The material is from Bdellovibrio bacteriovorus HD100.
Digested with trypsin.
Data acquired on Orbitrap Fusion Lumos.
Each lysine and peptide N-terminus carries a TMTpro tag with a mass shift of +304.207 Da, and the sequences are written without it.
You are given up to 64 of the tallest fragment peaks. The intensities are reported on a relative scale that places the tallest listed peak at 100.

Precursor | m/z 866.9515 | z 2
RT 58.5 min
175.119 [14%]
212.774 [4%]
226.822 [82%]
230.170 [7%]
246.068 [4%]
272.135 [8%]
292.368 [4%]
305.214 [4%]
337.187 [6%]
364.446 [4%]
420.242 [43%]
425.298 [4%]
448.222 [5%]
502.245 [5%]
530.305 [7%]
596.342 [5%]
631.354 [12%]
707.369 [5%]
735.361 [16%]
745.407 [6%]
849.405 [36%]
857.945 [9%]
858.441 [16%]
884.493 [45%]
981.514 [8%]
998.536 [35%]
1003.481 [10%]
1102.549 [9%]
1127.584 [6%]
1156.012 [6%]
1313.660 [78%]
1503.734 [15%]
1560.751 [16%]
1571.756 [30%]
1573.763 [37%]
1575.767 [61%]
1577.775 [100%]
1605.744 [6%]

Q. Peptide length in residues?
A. Peptide length = 12 residues.

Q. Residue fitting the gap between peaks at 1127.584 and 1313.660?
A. A gap of 186.076 fits tryptophan (W), residue mass 186.079.

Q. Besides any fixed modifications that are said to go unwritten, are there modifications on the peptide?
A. Negative.

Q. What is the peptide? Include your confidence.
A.
* DWENPGVTQLNR: 99%

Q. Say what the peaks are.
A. y(1) at 175.119, y(2)-NH3 at 272.135, tag ion at 305.214, b(1) at 420.242, y(4) at 530.305, internal-PGVTQL at 596.342, y(5) at 631.354, a(3) at 707.369, b(3) at 735.361, b(4) at 849.405, parent-H2O²⁺ at 857.945, parent-NH3²⁺ at 858.441, y(8) at 884.493, y(9)-NH3 at 981.514, y(9) at 998.536, b(6) at 1003.481, b(7) at 1102.549, y(10) at 1127.584, y(11) at 1313.660

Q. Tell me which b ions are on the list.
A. b1, b3, b4, b6 and b7.

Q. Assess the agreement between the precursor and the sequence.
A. The calculated m/z comes out at 866.9505, for an error of +1.1 ppm.